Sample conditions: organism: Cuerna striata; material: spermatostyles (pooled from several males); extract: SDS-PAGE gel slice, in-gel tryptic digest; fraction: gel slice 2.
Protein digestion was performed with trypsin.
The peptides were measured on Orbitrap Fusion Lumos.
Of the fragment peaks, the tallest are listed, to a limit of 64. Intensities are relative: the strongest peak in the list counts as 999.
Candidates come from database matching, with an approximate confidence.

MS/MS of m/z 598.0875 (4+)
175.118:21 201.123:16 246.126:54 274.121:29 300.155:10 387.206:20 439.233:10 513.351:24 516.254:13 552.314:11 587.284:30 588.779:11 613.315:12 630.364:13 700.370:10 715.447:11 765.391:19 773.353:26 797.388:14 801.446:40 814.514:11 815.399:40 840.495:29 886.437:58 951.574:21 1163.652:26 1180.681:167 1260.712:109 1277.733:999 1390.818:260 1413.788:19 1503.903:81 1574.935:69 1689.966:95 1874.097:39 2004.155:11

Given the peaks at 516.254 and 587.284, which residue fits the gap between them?
Observed difference: 71.030. Matching residue: alanine (A). Residue mass: 71.037.

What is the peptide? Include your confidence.
C(cam)LIEALDAILPPSRPTEKPLR - firm

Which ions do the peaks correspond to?
y1 (175.118), a2 (246.126), b2 (274.121), internal-ALD (300.155), b3 (387.206), y4 (513.351), b4 (516.254), b5 (587.284), y11-H2O 2+ (630.364), b6 (700.370), b7-H2O (797.388), b7 (815.399), y7 (840.495), b8 (886.437), y10-NH3 (1163.652), y10 (1180.681), y11-NH3 (1260.712), y11 (1277.733), y12 (1390.818), y13 (1503.903), y14 (1574.935), y15 (1689.966), y17 (1874.097)

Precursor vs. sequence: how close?
m/z calculated: 598.0873. Resulting error: +0.4 ppm.

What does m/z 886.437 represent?
The peak at m/z 886.437 is b8: the first 8 residues (CLIEALDA), charge 1+.

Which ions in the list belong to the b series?
b2, b3, b4, b5, b6, b7 and b8.